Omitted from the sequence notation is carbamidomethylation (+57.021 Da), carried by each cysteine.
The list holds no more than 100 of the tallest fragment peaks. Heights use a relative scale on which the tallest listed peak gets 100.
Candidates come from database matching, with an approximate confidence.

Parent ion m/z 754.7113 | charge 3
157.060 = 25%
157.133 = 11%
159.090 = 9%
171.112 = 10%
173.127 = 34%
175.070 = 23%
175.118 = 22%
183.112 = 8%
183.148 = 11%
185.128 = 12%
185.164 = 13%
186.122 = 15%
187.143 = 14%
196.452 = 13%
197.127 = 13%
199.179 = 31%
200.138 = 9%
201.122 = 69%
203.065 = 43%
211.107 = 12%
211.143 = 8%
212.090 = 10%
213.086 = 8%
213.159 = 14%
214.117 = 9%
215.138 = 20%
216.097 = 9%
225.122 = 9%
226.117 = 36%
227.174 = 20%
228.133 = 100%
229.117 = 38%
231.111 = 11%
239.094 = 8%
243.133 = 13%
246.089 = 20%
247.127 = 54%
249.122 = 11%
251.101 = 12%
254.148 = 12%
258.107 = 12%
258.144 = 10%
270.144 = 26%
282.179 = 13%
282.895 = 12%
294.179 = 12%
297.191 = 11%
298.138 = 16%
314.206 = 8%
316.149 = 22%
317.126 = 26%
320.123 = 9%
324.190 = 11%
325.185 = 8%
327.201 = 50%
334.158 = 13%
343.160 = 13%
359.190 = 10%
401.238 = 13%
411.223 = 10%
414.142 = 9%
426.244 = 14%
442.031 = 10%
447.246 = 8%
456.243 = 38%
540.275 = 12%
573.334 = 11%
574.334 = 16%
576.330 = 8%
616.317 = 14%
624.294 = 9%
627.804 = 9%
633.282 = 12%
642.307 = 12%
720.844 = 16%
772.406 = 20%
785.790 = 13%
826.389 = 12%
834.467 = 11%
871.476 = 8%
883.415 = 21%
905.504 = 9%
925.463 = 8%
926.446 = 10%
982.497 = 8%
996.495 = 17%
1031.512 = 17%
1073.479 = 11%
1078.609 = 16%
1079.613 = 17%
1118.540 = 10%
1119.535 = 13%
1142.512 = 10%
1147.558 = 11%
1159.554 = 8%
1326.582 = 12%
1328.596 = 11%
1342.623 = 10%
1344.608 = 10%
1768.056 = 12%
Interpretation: INVEPDGTGLTCSLASSILSDL - 90%
Error: +1.0 ppm
Share of listed intensity explained: 30%
Protein match: Peroxiredoxin-5 (PRDX5, G0T336)
Organism: Sparus aurata
Measured neutral mass: 2261.112 Da
Order not fixed by the main ion series: I1-N2, P5-T8, T11-S13, L14-I18, D21-L22
Peak labels:
200.138 a2
211.107 b2-NH3
216.097 internal-GTG
228.133 b2
229.117 y2-H2O
247.127 y2
314.206 internal-SIL
316.149 y3-H2O
327.201 b3
334.158 y3
343.160 internal-NVE
359.190 internal-SLAS
401.238 internal-SSIL
447.246 y4
456.243 b4
826.389 b8
883.415 b9
996.495 b10
1147.558 y11-H2O
1326.582 b13-H2O
1344.608 b13

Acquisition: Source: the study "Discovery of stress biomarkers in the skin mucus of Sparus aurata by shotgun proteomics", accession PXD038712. The sample was taken from Sparus aurata. Conditions of this sample: material: skin mucus; treatment: repeated net-handling. Proteolysis was carried out with trypsin. The mass spectrometer used for acquisition was Q Exactive.